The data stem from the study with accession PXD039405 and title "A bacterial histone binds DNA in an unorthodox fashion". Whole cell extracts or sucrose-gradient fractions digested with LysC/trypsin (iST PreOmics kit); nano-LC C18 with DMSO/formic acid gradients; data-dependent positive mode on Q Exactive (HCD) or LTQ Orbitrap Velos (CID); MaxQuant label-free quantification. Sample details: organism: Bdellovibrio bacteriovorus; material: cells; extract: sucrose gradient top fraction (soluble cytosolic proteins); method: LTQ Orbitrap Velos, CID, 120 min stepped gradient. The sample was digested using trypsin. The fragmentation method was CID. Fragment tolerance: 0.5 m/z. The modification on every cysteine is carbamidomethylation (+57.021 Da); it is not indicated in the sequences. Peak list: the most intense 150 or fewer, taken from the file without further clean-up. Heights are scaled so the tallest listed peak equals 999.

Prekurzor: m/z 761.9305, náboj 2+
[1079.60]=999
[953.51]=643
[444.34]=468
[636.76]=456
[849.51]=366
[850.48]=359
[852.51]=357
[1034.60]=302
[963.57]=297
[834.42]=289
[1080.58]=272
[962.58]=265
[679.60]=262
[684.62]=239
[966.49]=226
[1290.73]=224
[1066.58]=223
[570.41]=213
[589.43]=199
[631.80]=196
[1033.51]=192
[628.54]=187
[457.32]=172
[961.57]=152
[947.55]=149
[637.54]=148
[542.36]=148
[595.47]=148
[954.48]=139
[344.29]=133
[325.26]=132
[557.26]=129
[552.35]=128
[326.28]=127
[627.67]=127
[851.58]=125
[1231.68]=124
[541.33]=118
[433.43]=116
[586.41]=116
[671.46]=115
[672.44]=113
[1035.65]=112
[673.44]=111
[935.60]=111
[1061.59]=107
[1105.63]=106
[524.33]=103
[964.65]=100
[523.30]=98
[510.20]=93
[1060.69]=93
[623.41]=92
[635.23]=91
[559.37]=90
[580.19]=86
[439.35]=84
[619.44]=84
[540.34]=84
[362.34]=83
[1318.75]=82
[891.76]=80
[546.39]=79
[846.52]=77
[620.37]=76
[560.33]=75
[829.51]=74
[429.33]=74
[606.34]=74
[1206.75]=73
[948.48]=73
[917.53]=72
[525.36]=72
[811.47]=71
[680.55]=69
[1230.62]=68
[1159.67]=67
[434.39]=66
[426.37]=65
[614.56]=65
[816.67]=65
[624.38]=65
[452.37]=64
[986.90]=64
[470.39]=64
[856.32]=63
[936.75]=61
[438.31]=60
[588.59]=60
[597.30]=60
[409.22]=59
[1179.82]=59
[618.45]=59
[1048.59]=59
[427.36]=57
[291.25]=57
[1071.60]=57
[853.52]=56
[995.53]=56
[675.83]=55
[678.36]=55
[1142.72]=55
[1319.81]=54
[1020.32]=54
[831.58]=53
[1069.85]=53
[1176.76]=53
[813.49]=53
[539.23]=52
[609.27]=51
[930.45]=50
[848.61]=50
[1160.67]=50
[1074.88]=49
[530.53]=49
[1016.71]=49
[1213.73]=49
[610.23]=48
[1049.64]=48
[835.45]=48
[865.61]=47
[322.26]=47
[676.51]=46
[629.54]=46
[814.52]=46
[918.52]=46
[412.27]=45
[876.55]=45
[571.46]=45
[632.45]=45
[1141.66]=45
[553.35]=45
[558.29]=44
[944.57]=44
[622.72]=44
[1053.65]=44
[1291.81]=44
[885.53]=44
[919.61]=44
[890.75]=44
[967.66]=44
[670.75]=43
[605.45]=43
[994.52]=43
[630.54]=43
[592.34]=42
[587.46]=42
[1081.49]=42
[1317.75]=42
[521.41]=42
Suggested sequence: LTELLTSAHIPNLT, probability 0.99
Mods: none
Formula: C68H115N17O22
Calculated monoisotopic mass: 1521.8403 Da
Precursor mass error: +4.1 ppm
Explained intensity: 35%
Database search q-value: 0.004
Neutral mass: 1521.846 Da
Fragment ions:
y4	444.34
y5	557.26
y8	852.51
y9	953.51
y10	1066.58
b3	344.29
b4	457.32
b5	570.41
b6	671.46
b8	829.51
b9	966.49
b10	1079.60
b11	1176.76
b12	1290.73
y8-H2O	834.42
y10-H2O	1048.59
b4-H2O	439.35
b5-H2O	552.35
b8-H2O	811.47
b10-H2O	1061.59
a4	429.33
a5	542.36
y5-NH3 or b10^2	540.34
b5-H2O 13C	553.35
y5 13C	558.29
b5 13C	571.46
y8 13C	853.52
y9 13C	954.48
b9 13C	967.66
b10 13C	1080.58
b12 13C	1291.81